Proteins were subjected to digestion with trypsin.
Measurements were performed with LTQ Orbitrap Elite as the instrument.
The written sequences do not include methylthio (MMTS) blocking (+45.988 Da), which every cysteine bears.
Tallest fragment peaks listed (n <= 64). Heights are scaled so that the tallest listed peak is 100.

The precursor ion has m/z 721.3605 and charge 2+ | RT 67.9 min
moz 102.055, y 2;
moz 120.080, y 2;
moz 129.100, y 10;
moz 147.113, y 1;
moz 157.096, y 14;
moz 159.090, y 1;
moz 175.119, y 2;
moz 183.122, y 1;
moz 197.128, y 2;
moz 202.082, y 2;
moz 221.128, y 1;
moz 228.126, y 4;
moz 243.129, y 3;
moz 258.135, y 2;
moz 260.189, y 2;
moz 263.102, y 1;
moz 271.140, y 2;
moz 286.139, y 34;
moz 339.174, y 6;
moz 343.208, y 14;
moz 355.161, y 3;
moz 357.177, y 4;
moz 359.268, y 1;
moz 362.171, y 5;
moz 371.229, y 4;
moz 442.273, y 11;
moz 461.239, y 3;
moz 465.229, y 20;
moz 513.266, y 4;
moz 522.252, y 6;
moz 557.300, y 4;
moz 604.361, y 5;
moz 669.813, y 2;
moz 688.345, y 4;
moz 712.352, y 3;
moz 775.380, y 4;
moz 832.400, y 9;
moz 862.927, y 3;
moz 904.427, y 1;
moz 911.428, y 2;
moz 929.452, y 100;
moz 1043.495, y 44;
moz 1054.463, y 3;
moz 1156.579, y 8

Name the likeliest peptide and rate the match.
GVEINPGSMDVPAR 99%

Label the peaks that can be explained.
y9+ = 929.452; y10+ = 1043.495; b3+ = 286.139; y9++ = 465.229; b2+ = 157.096; y3+ = 343.208; y4+ = 442.273; a2+ = 129.100; y8+ = 832.400; y11+ = 1156.579; y10++ = 522.252; b5+ = 513.266; y7+ = 775.380; y5+ = 557.300; internal-EIN = 357.177; y6+ = 688.345; parent-H2O++ = 712.352; internal-VP = 197.128; immonium E = 102.055; y1+ = 175.119

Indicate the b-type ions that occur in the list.
b2, b3 and b5.

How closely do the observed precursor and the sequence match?
The m/z should be 721.3588 in theory, so the error is +2.3 ppm.